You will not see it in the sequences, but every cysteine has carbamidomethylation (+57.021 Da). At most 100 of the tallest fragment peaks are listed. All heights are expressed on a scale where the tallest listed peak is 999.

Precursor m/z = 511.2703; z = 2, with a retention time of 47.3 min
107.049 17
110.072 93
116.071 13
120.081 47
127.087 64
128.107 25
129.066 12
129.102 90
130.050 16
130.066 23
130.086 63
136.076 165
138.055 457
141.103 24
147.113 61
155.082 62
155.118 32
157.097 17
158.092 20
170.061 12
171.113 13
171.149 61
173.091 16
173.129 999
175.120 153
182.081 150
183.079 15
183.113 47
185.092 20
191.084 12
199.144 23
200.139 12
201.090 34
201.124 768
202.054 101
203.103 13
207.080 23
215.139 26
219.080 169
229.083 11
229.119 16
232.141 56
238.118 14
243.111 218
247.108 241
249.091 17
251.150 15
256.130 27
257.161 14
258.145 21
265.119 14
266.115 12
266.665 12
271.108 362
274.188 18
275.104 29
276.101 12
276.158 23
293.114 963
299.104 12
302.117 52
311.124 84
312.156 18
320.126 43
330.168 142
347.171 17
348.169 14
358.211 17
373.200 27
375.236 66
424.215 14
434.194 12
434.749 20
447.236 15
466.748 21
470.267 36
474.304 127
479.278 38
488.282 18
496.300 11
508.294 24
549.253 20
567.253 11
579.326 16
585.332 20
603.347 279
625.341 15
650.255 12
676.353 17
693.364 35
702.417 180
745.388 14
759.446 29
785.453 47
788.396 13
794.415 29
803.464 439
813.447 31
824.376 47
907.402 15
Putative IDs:
1. AM[Oxidation]TVEVTVR | 0.99
Modified residues: oxidation on M2; Molecular formula: C42H76N12O15S; Calculated monoisotopic mass: 1020.5274 Da; Intensity explained: 24%; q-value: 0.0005
Matched peaks: 155.082 -> b2-CH4SO, 158.092 -> y1-NH3, 175.120 -> y1, 191.084 -> a2, 219.080 -> b2, 256.130 -> b3-CH4SO, 257.161 -> y2-NH3, 274.188 -> y2, 302.117 -> b3-H2O, 312.156 -> int TVE-H2O, 320.126 -> b3, 330.168 -> int TVE, 358.211 -> y3-NH3, 375.236 -> y3, 466.748 -> y8-H2O 2+, 474.304 -> y4, 585.332 -> y5-H2O, 603.347 -> y5, 702.417 -> y6, 785.453 -> y7-H2O, 803.464 -> y7

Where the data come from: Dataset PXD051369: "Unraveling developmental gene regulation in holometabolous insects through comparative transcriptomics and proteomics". Taxon: Bombyx mori. The sample: material: whole animal; time: egg, freshly laid (white); stage: egg. Digestion: trypsin. Instrument: Orbitrap Exploris 480; fragmentation: HCD.